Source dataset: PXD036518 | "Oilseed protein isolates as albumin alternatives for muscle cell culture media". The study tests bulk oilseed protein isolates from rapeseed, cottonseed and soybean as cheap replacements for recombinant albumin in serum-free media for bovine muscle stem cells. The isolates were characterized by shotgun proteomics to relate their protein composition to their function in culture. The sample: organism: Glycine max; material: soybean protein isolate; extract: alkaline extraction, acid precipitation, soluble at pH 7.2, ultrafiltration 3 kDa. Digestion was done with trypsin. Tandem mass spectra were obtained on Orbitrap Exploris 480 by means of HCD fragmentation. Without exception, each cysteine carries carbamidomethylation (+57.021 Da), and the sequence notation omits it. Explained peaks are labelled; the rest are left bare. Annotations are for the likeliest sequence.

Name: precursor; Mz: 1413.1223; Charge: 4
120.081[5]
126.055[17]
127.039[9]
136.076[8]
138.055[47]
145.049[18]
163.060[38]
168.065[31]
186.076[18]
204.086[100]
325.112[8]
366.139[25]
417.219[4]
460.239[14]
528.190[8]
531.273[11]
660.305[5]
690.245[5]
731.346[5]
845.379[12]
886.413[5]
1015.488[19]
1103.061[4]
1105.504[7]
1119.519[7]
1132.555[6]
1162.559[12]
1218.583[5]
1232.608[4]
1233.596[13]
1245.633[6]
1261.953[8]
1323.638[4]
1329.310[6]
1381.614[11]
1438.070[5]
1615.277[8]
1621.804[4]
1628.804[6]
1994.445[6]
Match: unassigned